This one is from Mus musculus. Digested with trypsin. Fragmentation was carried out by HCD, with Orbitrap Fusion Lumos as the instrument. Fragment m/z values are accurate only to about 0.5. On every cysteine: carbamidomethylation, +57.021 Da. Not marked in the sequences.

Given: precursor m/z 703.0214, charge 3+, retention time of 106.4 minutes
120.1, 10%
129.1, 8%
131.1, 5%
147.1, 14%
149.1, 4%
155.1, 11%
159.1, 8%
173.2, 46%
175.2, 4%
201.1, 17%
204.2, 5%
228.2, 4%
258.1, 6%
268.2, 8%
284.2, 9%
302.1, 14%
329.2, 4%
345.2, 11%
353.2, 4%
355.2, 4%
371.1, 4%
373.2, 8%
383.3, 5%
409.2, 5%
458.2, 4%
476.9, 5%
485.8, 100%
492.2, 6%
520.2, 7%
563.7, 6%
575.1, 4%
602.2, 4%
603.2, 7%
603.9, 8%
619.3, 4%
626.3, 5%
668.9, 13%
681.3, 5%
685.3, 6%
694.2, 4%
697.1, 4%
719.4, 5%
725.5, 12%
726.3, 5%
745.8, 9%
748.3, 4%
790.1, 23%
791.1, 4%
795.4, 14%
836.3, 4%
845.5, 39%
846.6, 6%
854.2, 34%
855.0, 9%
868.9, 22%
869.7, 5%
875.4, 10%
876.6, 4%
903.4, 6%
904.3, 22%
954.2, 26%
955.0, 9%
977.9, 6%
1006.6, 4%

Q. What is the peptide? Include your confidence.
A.
1) SITVQELMGCLGVTREEGK (very strong)

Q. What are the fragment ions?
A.
- 147.1: y1
- 204.2: y2
- 719.4: y6
- 875.4: y8
- 668.9: y12++
- 725.5: y13++
- 790.1: y14++
- 854.2: y15++
- 903.4: y16++
- 954.2: y17++
- 201.1: b2
- 302.1: b3
- 745.8: b14++
- 129.1: y1-H2O
- 485.8: y9-H2O++
- 284.2: b3-H2O
- 383.3: b4-H2O
- 173.2: a2
- 876.6: y8 M+1